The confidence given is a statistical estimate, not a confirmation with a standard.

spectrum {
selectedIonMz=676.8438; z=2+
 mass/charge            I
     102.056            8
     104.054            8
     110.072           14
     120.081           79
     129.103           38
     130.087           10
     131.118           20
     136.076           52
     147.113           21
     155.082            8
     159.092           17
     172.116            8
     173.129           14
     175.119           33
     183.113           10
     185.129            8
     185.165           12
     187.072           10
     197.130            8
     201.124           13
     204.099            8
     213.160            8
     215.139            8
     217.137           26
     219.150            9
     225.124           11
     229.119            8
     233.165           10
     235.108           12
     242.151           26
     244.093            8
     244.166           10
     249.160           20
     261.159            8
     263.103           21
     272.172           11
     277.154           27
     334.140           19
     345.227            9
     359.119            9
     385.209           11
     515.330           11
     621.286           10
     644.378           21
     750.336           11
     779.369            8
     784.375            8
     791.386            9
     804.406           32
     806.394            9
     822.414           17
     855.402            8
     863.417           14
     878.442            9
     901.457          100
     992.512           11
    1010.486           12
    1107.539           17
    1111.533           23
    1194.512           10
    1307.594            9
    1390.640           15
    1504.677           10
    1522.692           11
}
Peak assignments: immonium E 102.056; immonium M 104.054; immonium F 120.081; y1-H2O+ 129.103; y1-NH3+ 130.087; y1+ 147.113; b2-NH3+ 225.124; b2+ 242.151; y5+ 621.286; y6+ 750.336; y7+ 863.417; y8+ 1010.486; y9+ 1111.533
Interpretation: LQTFLEDVMEK
Est. probability: 99%
Molecular formula: C60H97N13O20S
Theoretical neutral mass: 1351.6694 Da
Mass error: +2.7 ppm
Intensity explained: 26%
Bonds covered: 6 of 10
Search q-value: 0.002
Species: Sordaria macrospora
Precursor neutral mass: 1351.673 Da

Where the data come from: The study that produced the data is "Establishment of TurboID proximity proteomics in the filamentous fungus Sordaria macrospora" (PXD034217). The sample under study is from Sordaria macrospora. Recorded for this sample: material: mycelium; medium: Sordaria Westergaard's medium with 50 nM biotin and 40 mg/L arginine; time: 4 days growth; treatment: biotin boost 10 µM, 30 min; extract: biotin affinity purification (Strep-Tactin). The protease used was trypsin. Note that the instrument was Q Exactive HF. Where isotope peaks gave a fragment's charge, it was converted to its singly charged m/z.